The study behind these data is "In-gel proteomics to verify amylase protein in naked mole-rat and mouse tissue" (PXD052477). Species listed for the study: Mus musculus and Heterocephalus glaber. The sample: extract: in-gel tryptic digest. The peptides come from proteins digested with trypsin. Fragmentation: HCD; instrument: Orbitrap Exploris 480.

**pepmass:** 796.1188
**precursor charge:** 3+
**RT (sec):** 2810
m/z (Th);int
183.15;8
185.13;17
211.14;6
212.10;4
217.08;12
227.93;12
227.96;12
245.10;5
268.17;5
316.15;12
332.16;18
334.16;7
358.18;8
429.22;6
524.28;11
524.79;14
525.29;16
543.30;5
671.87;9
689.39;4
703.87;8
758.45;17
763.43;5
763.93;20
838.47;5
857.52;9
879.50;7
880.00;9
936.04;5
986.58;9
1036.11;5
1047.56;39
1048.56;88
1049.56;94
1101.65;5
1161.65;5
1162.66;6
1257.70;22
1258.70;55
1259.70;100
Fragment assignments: 758.45 is y7+, 857.52 is y8+ +V, 1101.65 is y10+ +ML, 879.50 is y17++, 936.04 is y18++ +L, 986.58 is y19++ +T, 1036.11 is y20++ +V, 217.08 is b2+ +SE, 316.15 is b3+ +V
Candidates:
1) SEVVTLTAAGKEVMLVGIGDKIR, probability 0.90
Chemical formula: C104H184N28O33S
Precursor mass error: +1.9 ppm
Explained intensity: 12%
Bond coverage: 8 of 22
Measured neutral mass: 2385.335 Da
Probable second peptide in the scan: IAM[Oxidation]PLPNFSSLNLR, 2+, precursor 794.93. Ions: 185.13 is b2+, 332.16 is b3+, 429.22 is b4+, 1047.56 is y9+, 1257.70 is y11+